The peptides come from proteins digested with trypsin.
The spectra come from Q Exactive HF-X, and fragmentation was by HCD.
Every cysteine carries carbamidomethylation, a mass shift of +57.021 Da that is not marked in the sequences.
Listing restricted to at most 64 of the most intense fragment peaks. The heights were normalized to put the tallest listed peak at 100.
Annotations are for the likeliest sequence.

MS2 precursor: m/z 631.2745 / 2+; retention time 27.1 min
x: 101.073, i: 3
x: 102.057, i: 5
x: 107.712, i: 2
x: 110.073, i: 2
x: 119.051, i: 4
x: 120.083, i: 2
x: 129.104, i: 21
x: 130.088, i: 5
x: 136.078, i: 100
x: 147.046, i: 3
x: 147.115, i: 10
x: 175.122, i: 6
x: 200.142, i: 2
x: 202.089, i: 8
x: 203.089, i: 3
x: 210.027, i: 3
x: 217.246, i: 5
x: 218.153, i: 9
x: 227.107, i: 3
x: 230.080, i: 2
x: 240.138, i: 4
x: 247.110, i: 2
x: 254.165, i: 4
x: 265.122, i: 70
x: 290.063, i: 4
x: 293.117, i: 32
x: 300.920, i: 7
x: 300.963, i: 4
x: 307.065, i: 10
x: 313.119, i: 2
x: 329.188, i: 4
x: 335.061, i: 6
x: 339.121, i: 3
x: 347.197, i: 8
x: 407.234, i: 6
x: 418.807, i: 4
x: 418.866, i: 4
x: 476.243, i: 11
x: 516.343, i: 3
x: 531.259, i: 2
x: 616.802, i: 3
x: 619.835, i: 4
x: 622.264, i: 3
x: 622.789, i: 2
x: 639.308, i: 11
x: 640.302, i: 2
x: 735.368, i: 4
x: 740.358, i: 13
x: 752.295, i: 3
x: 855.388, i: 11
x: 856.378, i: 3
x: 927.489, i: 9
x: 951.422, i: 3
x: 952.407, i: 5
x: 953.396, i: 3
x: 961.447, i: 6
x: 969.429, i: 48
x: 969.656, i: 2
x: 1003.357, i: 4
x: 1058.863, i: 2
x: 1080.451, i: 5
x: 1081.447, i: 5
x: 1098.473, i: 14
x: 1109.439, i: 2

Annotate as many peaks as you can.
102.057: imm. E, 129.104: y1-H2O, 130.088: y1-NH3, 136.078: imm. Y, 147.115: y1, 200.142: y2-H2O, 218.153: y2, 230.080: internal-ND, 265.122: a2, 293.117: b2, 329.188: y3-H2O, 347.197: y3, 476.243: y4, 622.264: precursor-H2O++, 639.308: y5, 740.358: y6, 855.388: y7, 951.422: y8-H2O, 952.407: y8-NH3, 969.429: y8, 1081.447: y9-NH3, 1098.473: y9

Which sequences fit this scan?
1) YENDTYEEAK (very high)